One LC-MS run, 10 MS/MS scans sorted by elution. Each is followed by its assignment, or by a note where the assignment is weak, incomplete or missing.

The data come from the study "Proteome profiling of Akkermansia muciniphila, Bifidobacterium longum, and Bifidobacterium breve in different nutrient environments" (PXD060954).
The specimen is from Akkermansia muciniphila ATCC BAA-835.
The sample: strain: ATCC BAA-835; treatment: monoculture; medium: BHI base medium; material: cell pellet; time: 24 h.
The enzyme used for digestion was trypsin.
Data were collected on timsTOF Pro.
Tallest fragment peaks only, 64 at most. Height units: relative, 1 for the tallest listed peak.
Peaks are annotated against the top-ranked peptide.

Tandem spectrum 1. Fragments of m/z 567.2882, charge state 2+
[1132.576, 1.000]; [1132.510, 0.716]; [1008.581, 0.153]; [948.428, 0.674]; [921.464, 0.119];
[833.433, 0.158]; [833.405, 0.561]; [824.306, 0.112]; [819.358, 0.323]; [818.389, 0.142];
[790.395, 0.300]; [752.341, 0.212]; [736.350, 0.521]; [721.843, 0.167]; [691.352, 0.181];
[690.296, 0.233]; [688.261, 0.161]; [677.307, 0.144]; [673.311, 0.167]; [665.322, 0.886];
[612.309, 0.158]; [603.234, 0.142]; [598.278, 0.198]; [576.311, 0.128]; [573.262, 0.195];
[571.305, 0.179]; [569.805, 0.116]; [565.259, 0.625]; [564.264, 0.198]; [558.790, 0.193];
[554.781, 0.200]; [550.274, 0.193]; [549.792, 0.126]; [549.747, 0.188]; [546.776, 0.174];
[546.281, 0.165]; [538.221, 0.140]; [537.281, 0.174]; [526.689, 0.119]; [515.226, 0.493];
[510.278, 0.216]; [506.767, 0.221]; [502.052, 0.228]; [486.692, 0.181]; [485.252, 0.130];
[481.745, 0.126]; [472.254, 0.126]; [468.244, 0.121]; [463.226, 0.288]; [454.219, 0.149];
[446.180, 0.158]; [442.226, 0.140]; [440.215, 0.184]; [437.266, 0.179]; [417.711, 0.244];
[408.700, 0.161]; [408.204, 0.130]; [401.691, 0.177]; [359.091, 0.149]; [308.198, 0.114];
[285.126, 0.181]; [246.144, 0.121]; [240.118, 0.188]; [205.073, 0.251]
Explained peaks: 463.226 -> y(4), 564.264 -> y(5), 665.322 -> y(6), 736.350 -> y(7), 833.405 -> y(8), 948.428 -> y(9), 468.244 -> b(5), 408.204 -> y(8)-H2O(2+), 408.700 -> y(8)-NH3(2+)
Matches:
- LADPATTSNSR picked at isotope +1 (very likely, 90%)
Calculated mass: 1131.5520 Da

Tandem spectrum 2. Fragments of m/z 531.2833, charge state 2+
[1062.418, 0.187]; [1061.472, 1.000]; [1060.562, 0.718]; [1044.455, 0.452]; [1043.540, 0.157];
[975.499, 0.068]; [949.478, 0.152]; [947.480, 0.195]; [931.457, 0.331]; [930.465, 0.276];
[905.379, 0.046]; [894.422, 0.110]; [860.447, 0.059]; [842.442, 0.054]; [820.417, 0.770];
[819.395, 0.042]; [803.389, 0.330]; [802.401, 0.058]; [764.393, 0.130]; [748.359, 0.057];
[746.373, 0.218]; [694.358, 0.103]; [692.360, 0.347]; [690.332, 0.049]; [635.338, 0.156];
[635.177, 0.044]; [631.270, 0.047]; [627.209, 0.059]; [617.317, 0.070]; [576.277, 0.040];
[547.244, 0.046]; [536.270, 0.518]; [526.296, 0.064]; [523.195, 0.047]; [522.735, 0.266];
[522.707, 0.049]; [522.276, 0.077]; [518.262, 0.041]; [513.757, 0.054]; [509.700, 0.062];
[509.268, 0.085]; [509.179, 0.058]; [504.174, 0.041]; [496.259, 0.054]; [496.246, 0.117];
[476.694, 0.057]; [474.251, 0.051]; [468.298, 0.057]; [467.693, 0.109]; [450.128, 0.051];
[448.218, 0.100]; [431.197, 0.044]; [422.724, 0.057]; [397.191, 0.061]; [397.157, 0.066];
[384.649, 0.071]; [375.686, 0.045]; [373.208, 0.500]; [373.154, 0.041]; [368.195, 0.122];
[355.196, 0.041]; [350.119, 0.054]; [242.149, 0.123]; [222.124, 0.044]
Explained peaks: 373.208 -> y(3), 536.270 -> y(4), 635.338 -> y(5), 692.360 -> y(6), 820.417 -> y(7), 242.149 -> b(2), 526.296 -> b(5), 355.196 -> y(3)-H2O, 518.262 -> y(4)-H2O, 802.401 -> y(7)-H2O, 803.389 -> y(7)-NH3, 930.465 -> y(8)-H2O, 931.457 -> y(8)-NH3, 509.268 -> b(5)-NH3, 522.276 -> parent-H2O(2+), 448.218 -> internal QGVY
Matches:
- IQQGVYPEK (near certain, 99%)
Calculated mass: 1060.5553 Da
Source protein: Nucleotidyl transferase domain-containing protein (Amuc_0031, B2UL89)

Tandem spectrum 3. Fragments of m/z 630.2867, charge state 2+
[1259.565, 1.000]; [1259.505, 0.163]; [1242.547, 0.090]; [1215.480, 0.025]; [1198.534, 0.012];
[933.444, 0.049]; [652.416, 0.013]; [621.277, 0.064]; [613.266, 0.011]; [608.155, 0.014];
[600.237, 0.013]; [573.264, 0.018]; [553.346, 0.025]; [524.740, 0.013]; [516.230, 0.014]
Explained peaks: 553.346 -> y(5), 652.416 -> y(6), 933.444 -> y(8), 524.740 -> y(9)(2+), 573.264 -> y(10)(2+), 608.155 -> b(5), 516.230 -> y(9)-NH3(2+), 621.277 -> parent-H2O(2+), 1259.565 -> parent
Matches:
- NPDQDVPIPAR, carrying a calcium ion in place of two protons (+37.947 Da) at an undetermined site (toss-up, 40%)

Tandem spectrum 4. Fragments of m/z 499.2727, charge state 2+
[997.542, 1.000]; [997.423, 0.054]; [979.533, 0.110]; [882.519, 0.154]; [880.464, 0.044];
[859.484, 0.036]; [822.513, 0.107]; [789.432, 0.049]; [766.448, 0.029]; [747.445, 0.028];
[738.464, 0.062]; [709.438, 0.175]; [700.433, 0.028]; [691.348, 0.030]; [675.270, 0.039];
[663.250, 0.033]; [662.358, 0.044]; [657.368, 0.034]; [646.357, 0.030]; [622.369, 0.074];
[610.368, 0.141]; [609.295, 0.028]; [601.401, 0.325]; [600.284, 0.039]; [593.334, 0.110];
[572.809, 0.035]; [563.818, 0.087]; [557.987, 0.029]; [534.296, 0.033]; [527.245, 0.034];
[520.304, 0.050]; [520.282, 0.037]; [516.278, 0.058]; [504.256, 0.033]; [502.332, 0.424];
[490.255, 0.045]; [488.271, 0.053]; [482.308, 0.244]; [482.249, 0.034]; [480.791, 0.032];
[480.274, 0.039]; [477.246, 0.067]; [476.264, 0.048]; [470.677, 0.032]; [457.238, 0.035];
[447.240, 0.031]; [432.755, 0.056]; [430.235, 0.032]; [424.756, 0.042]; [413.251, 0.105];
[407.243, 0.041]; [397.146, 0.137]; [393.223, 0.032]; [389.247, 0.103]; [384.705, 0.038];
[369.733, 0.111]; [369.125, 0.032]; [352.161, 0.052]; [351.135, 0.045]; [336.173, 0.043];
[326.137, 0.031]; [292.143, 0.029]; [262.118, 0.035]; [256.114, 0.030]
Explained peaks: 389.247 -> y(3), 502.332 -> y(4), 601.401 -> y(5), 738.464 -> y(6), 369.733 -> y(6)(2+), 413.251 -> y(7)(2+), 882.519 -> y(8), 397.146 -> b(4), 609.295 -> b(6), 432.755 -> y(8)-H2O(2+), 997.542 -> parent
Matches:
- DGSHVITIR (near certain, 99%)
Calculated mass: 996.5352 Da
Source protein: Alpha-2-macroglobulin domain protein (Amuc_1565, B2ULJ9)

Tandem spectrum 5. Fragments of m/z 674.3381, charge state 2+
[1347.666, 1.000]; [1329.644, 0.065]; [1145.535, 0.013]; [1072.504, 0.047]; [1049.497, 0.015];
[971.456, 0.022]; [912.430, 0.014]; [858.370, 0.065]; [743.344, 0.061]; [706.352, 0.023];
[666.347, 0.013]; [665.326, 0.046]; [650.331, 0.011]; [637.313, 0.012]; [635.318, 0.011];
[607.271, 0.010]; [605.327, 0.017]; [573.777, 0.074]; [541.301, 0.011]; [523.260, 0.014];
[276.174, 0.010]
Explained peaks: 523.260 -> y(5), 743.344 -> y(7), 858.370 -> y(8), 971.456 -> y(9), 1072.504 -> y(10), 276.174 -> b(2), 605.327 -> b(5), 665.326 -> parent-H2O(2+), 1347.666 -> parent
Matches:
- KFTLDGYGAYGR (very likely, 90%)
Calculated mass: 1346.6619 Da
Source protein: Outer membrane autotransporter barrel domain protein (Amuc_0687, B2UPY9)

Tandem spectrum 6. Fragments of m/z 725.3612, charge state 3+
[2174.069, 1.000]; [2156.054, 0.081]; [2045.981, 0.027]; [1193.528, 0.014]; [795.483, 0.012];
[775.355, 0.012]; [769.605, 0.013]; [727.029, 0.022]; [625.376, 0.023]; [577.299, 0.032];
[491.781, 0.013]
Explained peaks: 625.376 -> y(5), 795.483 -> y(7), 577.299 -> y(11)(2+), 2045.981 -> y(18), 1193.528 -> b(10), 775.355 -> b(14)(2+), 2174.069 -> parent
Matches:
- KKYDEELDGN[Deamidated]GEAVSHLLR (very likely, 85%)
Calculated mass: 2173.0651 Da
Source protein: DUF488 domain-containing protein (Amuc_0089, B2ULP0)

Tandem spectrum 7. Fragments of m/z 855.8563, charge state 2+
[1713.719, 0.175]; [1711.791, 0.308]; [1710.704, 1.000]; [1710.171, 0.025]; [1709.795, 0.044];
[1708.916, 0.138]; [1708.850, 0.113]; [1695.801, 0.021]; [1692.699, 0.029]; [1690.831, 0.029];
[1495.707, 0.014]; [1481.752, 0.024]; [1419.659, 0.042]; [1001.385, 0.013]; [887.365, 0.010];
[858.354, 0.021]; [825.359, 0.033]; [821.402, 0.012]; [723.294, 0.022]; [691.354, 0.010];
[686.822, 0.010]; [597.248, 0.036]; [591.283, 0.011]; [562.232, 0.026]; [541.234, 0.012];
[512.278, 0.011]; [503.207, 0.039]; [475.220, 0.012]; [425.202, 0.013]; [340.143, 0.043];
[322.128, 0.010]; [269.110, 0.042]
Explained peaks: 425.202 -> y(3), 597.248 -> y(5), 825.359 -> y(7), 269.110 -> b(2), 340.143 -> b(3), 503.207 -> b(4), 723.294 -> b(6), 1001.385 -> b(8), 322.128 -> b(3)-H2O, 1710.704 -> parent
Matches:
- HMAYGYYDLGDYDK (very likely, 90%)
Calculated mass: 1709.7032 Da
Source protein: Type II and III secretion system protein (Amuc_1098, B2UR39)

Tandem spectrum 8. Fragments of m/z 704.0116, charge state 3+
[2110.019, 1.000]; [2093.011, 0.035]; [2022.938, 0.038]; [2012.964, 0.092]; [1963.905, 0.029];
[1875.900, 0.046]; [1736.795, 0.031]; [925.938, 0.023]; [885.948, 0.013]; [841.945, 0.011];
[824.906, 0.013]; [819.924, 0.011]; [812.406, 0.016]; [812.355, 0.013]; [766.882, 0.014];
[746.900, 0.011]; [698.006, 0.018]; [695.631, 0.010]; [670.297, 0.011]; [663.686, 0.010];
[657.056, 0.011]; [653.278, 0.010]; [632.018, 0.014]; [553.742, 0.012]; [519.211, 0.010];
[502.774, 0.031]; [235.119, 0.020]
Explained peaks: 502.774 -> y(8)(2+), 766.882 -> y(12)(2+), 1875.900 -> y(15), 2012.964 -> y(16), 235.119 -> b(2), 553.742 -> b(9)(2+), 812.355 -> b(13)(2+), 1736.795 -> b(14), 1963.905 -> b(16), 698.006 -> parent-H2O(3+), 2110.019 -> parent
Matches:
- PHDLDYLDHPQEYIINK (very likely, 90%)
Calculated mass: 2109.0167 Da
Source protein: Transcriptional regulator, MarR family with acetyltransferase activity (Amuc_0834, B2UQD2)

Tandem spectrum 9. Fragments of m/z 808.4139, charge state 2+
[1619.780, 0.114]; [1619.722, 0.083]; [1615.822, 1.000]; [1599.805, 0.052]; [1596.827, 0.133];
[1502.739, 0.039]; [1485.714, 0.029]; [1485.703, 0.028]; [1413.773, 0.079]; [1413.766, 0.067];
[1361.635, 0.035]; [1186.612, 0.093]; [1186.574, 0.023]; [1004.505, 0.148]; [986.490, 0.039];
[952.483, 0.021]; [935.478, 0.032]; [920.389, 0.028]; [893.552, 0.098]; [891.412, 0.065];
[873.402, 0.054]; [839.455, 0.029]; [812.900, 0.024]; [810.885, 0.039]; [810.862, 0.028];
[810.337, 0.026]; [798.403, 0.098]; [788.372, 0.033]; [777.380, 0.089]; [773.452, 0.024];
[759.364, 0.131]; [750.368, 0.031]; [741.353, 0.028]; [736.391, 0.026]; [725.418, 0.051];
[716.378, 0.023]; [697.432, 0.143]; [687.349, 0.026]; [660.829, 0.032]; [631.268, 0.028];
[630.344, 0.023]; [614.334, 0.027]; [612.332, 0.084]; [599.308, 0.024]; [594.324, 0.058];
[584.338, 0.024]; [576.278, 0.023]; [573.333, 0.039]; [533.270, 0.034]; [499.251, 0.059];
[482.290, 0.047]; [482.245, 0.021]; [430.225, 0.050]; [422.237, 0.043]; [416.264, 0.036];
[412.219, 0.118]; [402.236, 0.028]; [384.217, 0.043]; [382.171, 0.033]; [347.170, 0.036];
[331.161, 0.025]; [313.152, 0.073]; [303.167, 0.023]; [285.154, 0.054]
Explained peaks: 422.237 -> y(3), 777.380 -> y(6), 891.412 -> y(7), 1004.505 -> y(8), 1186.612 -> y(10), 736.391 -> y(13)(2+), 331.161 -> b(4), 430.225 -> b(5), 499.251 -> b(6), 612.332 -> b(7), 725.418 -> b(8), 839.455 -> b(9), 533.270 -> y(4)-H2O, 759.364 -> y(6)-H2O, 873.402 -> y(7)-H2O, 986.490 -> y(8)-H2O, 313.152 -> b(4)-H2O, 412.219 -> b(5)-H2O, 594.324 -> b(7)-H2O, 303.167 -> a(4), 402.236 -> a(5), 584.338 -> a(7), 1615.822 -> parent, 631.268 -> internal PEEFQ
Matches:
- SGVSVS[Dehydrated]IINPEEFQK (likely, 80%)

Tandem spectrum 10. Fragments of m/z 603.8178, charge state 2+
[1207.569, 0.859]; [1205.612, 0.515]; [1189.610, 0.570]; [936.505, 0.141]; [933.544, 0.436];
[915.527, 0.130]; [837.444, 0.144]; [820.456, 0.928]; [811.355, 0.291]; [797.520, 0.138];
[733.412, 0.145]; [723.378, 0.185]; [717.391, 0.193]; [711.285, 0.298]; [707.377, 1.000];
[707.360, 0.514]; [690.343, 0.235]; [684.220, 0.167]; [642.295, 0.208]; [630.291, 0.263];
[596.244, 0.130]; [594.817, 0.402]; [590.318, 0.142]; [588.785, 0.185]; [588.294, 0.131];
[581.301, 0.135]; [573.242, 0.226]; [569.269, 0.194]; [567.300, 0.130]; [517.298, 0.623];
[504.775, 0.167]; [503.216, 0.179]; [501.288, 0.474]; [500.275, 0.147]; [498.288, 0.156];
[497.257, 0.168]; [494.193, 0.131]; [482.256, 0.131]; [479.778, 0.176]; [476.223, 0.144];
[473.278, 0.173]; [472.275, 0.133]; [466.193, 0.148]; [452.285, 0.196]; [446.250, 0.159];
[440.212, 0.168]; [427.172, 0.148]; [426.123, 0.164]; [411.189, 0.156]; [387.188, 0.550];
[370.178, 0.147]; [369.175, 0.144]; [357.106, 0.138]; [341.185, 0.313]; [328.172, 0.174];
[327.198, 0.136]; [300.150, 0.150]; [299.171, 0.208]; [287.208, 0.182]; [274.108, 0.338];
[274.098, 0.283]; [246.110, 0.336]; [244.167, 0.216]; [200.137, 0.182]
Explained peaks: 517.298 -> y(5), 707.377 -> y(6), 820.456 -> y(7), 933.544 -> y(8), 274.108 -> b(3), 387.188 -> b(4), 500.275 -> b(5), 690.343 -> b(6), 915.527 -> y(8)-H2O, 369.175 -> b(4)-H2O, 482.256 -> b(5)-H2O, 246.110 -> a(3), 472.275 -> a(5), 594.817 -> parent-H2O(2+)
Matches:
- DGTLLW[Trp->Kynurenin]AGEIK (toss-up, 40%)